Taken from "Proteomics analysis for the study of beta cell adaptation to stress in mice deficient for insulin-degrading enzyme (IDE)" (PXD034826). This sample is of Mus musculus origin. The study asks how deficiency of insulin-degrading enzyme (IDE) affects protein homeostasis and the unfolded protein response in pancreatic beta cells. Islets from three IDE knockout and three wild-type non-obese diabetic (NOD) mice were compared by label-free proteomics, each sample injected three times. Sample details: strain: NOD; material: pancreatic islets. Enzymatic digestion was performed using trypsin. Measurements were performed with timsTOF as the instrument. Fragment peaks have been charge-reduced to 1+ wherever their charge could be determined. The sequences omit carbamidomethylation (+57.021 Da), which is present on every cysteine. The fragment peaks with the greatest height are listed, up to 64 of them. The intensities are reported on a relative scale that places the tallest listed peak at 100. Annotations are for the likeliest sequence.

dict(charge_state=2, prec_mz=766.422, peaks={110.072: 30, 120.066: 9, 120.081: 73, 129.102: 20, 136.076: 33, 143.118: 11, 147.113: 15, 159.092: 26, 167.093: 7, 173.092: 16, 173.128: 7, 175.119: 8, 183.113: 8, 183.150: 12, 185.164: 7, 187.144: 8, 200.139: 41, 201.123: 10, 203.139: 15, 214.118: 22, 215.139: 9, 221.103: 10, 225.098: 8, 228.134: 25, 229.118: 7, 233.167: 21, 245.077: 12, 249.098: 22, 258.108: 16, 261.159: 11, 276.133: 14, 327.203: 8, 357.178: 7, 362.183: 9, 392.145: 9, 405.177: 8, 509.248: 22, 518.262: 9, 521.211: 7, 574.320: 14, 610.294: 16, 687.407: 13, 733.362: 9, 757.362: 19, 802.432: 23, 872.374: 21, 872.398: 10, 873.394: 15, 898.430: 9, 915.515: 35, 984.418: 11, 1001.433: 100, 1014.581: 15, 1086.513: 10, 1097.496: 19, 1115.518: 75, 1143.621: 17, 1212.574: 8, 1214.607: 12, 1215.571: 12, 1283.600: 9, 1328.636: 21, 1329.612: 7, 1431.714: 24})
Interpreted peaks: y1+ = 147.113 | y6+ = 574.320 | y7+ = 687.407 | y8+ = 802.432 | y9+ = 915.515 | y10+ = 1014.581 | y11+ = 1143.621 | b2+ = 261.159 | b4+ = 518.262 | y1-H2O+ = 129.102 | a2+ = 233.167 | internal LGG = 228.134 | internal GEA = 258.108 | internal QEV = 357.178 | internal FQE = 405.177 | Imm-F = 120.081
Candidate peptides:
- IFQEVIDLGGEAIK - high, 99%
Modifications: none; Elemental formula: C70H114N16O22; Monoisotopic mass: 1530.8294 Da; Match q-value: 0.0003; Precursor neutral mass: 1530.829 Da; Peptide ends: one end was not made by the enzyme; Residues whose order the peaks leave open: I1-F2, G9-I13